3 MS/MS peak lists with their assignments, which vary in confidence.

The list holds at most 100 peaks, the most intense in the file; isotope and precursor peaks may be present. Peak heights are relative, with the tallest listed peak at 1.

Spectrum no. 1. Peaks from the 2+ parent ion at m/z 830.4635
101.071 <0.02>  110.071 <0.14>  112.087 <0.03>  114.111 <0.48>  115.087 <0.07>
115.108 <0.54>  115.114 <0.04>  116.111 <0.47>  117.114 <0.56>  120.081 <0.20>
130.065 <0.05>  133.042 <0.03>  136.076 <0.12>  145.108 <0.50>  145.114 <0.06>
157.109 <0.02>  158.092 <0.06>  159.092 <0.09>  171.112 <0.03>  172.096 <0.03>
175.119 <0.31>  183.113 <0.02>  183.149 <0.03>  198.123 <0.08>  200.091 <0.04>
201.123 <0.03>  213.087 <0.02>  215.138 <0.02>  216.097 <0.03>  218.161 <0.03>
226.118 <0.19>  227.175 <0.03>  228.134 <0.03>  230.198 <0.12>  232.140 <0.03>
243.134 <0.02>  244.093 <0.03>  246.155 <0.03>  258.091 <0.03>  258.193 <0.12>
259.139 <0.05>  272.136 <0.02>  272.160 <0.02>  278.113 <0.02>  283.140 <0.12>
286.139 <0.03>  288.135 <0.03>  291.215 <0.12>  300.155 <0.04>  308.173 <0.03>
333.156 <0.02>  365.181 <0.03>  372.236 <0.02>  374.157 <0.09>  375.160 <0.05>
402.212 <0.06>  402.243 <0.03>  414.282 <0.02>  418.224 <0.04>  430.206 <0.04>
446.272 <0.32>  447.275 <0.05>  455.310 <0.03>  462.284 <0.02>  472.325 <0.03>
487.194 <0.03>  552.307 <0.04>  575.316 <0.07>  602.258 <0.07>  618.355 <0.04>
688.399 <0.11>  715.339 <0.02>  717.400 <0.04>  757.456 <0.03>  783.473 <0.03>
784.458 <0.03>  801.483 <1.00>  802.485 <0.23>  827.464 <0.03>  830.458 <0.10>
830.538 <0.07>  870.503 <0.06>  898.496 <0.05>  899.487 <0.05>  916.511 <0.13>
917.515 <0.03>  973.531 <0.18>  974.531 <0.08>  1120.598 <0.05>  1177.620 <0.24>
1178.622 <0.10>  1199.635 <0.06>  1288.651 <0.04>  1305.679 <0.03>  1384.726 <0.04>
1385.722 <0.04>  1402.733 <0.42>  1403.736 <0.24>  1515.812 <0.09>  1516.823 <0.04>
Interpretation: [+144.1021]-IPQGFGN[+0.9840]LLEGLTR - almost certain, 99%
Interpreted peaks:
mz,ion
175.119,y1
446.272,y4
575.316,y5
688.399,y6
801.483,y7
916.511,y8
973.531,y9
1120.598,y10
1177.620,y11
1305.679,y12
1402.733,y13
258.193,b1
157.109,y1-H2O
158.092,y1-NH3
259.139,y2-NH3
783.473,y7-H2O
784.458,y7-NH3
898.496,y8-H2O
899.487,y8-NH3
1288.651,y12-NH3
1384.726,y13-H2O
230.198,a1
455.310,a3
830.458,precursor^2
171.112,GL internal
198.123,PQ-CO internal
215.138,LT internal
226.118,PQ internal
227.175,LL internal
243.134,LE internal
272.160,GLT internal
283.140,PQG internal
286.139,GN[+0.9840]L internal
300.155,LEG internal
333.156,QGF internal
430.206,PQGF internal
602.258,PQGFGN[+0.9840] internal
101.071,Q immonium
112.087,R-NH3 immonium
120.081,F immonium
145.108,tag ion
114.111,reporter ion
115.108,reporter ion
115.114,reporter ion
116.111,reporter ion
117.114,reporter ion
447.275,y4 M+1
802.485,y7 M+1
917.515,y8 M+1
974.531,y9 M+1
1178.622,y11 M+1
1385.722,y13-H2O M+1
1403.736,y13 M+1

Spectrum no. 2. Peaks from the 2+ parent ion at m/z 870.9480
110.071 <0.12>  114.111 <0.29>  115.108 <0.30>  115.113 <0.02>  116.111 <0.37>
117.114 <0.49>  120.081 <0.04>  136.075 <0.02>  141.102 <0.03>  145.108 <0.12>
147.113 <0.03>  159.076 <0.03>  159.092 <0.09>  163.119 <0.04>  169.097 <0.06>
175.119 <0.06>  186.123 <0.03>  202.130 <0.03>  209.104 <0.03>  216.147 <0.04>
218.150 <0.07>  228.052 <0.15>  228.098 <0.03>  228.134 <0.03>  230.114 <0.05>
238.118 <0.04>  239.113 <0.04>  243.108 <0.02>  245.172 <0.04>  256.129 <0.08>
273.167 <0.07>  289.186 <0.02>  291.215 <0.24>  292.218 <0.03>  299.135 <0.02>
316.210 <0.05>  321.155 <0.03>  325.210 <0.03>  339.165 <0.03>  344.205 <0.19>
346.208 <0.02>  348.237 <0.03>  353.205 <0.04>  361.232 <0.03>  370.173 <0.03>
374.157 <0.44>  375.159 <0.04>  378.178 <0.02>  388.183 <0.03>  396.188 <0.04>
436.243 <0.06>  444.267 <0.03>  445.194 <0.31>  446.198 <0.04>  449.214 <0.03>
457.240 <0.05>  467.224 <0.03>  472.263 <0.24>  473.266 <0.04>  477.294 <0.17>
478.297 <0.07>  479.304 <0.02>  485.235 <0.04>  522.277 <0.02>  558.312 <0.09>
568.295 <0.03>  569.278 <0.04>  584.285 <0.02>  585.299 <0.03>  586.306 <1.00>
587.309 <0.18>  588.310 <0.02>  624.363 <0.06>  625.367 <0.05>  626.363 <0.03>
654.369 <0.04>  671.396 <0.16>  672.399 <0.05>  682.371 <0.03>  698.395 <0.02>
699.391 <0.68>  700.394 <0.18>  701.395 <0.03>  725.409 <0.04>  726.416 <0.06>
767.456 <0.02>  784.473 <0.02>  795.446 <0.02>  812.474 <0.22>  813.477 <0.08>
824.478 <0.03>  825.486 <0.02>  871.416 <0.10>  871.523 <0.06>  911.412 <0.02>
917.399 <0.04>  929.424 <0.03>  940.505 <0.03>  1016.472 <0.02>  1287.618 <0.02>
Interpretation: [+144.1021]-AHTMTDDVTFWK[+144.1021] selected as M+1 - more likely than not, 80%
Interpreted peaks:
mz,ion
291.215,y1
477.294,y2
624.363,y3
725.409,y4
824.478,y5
216.147,b1
353.205,b2
585.299,b4
436.243,b3-H2O
325.210,a2
110.071,H immonium
120.081,F immonium
159.092,W immonium
145.108,tag ion
114.111,reporter ion
115.108,reporter ion
115.113,reporter ion
116.111,reporter ion
117.114,reporter ion
292.218,y1 M+1
478.297,y2 M+1
479.304,y2 M+2
586.306,b4 M+1
587.309,b4 M+2
588.310,b4 M+3
625.367,y3 M+1
726.416,y4 M+1
825.486,y5 M+1

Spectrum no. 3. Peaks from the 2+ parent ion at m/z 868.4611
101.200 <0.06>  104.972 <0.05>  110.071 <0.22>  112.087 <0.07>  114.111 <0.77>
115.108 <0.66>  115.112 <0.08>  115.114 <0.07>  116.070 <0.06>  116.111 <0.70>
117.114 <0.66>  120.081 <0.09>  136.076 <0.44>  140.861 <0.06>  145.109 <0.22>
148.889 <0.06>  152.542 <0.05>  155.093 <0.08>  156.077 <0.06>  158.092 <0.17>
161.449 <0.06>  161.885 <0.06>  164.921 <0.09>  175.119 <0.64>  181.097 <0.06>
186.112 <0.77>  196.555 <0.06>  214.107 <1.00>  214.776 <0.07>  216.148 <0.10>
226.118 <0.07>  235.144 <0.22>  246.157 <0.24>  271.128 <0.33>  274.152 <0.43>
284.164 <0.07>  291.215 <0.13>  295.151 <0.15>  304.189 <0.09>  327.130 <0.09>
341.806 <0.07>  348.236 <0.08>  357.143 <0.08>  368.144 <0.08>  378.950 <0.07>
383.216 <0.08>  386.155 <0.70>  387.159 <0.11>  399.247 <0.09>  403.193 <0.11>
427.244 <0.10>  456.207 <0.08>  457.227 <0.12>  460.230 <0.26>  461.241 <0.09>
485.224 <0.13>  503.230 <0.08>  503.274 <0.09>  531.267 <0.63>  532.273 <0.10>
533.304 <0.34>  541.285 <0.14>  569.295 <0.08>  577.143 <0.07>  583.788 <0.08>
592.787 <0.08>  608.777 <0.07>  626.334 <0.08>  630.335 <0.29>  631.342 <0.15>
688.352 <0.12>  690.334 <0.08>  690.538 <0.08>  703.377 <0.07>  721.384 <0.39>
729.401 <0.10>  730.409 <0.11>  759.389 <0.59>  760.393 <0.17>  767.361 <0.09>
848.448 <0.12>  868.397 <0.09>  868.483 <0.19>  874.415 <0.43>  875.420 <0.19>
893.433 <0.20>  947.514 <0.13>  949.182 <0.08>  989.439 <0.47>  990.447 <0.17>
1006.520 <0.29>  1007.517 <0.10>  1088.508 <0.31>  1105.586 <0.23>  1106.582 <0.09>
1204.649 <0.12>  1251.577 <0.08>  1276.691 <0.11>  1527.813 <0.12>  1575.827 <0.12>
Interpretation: [+144.1021]-EWAVVLGDTTVTSGR selected as M+1 - almost certain, 99%
Interpreted peaks:
mz,ion
175.119,y1
721.384,y7
893.433,y9
1006.520,y10
1105.586,y11
1204.649,y12
274.152,b1
460.230,b2
531.267,b3
630.335,b4
729.401,b5
158.092,y1-NH3
403.193,y4-NH3
703.377,y7-H2O
246.157,a1
503.274,a3
112.087,R-NH3 immonium
145.109,tag ion
114.111,reporter ion
115.108,reporter ion
115.112,reporter ion
115.114,reporter ion
116.111,reporter ion
117.114,reporter ion
532.273,b3 M+1
631.342,b4 M+1
730.409,b5 M+1
1007.517,y10 M+1
1106.582,y11 M+1

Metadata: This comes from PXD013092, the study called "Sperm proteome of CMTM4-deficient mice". Taxon: Mus musculus. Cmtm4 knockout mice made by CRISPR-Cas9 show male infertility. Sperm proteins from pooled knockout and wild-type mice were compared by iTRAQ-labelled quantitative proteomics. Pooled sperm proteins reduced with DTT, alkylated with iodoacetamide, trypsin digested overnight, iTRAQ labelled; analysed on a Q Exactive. Experimental condition: material: sperm; itraq mix: Cmtm4 knockout and wild type. The protease used was trypsin. Spectrometer: Q Exactive.